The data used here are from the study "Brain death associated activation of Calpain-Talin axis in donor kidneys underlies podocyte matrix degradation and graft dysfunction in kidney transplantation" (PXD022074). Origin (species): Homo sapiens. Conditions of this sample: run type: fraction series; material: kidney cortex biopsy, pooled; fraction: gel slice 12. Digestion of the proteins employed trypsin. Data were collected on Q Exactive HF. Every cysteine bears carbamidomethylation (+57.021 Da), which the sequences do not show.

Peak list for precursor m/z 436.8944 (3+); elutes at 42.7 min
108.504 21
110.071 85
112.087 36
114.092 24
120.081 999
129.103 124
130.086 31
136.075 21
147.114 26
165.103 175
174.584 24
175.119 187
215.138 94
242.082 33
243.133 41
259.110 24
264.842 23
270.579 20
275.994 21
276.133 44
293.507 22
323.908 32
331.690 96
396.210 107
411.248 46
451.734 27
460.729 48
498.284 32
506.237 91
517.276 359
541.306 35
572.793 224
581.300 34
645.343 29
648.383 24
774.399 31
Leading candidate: FQLEEFSPRR
ID confidence: high
Mods: none; Monoisotopic mass: 1307.6622 Da; Precursor error: -0.7 ppm; Cleavages seen: 6 of 9; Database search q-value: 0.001; Protein match: Cell adhesion molecule 4 (CADM4, Q8NFZ8); Organism: Homo sapiens; Precursor neutral mass: 1307.661 Da; Stretches of unproven order: F6-R9
Annotated peaks: [(112.087, "imm. R-NH3"), (120.081, "imm. F"), (175.119, "y1"), (215.138, "internal LE-CO"), (243.133, "internal LE"), (259.110, "b2-NH3"), (276.133, "b2"), (331.690, "y5²⁺"), (396.210, "y6²⁺"), (411.248, "y3-NH3"), (451.734, "y7-H2O²⁺"), (460.729, "y7²⁺"), (498.284, "y4-NH3"), (517.276, "y8²⁺"), (572.793, "y9-NH3²⁺"), (581.300, "y9²⁺"), (645.343, "y5-NH3"), (774.399, "y6-NH3")]